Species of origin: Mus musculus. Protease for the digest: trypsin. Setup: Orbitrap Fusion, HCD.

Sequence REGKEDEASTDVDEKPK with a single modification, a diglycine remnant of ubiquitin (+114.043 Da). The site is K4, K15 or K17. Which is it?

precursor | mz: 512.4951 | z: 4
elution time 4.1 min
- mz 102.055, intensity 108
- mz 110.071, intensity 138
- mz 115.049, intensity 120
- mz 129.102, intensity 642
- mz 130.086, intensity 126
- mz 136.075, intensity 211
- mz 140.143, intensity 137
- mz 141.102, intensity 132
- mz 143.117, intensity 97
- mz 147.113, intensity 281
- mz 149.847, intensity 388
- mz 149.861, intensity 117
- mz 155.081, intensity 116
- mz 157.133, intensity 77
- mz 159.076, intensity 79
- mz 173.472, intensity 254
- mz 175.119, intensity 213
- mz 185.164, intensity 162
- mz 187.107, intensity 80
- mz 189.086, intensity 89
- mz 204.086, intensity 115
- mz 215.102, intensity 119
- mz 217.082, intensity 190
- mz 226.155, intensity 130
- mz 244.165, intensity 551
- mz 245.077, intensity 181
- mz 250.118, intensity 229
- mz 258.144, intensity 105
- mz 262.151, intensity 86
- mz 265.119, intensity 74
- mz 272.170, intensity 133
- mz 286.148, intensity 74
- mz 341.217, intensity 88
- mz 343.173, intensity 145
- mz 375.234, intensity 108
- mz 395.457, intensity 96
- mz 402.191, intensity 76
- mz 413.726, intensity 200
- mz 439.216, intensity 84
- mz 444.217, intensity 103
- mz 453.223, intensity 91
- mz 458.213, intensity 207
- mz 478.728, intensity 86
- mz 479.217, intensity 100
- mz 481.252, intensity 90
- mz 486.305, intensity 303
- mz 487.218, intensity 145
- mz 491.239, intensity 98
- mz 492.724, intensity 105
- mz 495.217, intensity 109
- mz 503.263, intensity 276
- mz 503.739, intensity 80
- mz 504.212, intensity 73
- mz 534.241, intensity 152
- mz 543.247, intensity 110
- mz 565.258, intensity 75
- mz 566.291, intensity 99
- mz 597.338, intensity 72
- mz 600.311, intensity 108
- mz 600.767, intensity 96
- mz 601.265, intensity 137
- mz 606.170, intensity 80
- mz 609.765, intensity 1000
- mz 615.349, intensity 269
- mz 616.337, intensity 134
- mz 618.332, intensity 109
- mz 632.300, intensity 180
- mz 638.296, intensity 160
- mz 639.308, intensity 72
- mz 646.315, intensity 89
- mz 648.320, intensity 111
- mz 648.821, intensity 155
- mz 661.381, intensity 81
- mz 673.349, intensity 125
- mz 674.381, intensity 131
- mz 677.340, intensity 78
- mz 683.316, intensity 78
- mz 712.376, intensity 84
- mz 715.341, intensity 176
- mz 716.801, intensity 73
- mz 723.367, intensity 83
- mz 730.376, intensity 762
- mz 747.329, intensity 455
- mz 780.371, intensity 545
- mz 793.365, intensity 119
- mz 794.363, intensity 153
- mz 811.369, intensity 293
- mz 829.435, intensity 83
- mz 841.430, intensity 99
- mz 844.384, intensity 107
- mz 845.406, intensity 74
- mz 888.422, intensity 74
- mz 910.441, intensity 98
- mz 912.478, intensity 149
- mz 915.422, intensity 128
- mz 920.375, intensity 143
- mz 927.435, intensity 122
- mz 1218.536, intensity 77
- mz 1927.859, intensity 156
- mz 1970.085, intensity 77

Localized to K15: REGKEDEASTDVDEK[GG]PK. Evidence: y1+ at 147.113 and y2+ at 244.165. Fits K15. Does not fit K17. A modification at K15 accounts for y3+ at 486.305, b11++ at 609.765 and y5+ at 730.376, whereas one at K4 does not.

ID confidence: high
Fragment assignments:
102.055,immonium E
129.102,y1-H2O+
130.086,y1-NH3+
147.113,y1+
226.155,y2-H2O+
244.165,y2+
286.148,b2+
343.173,b3+
458.213,b8++
486.305,y3+
487.218,int DEK[GG]
492.724,b9-H2O++
543.247,b10-H2O++
597.338,y4-H2O+
600.311,b5+
600.767,b11-H2O++
601.265,b11-H2O++ isotope
609.765,b11++
615.349,y4+
712.376,y5-H2O+
715.341,b6+
730.376,y5+
829.435,y6+
844.384,b7+
915.422,b8+
927.435,y7-NH3+
1218.536,b11+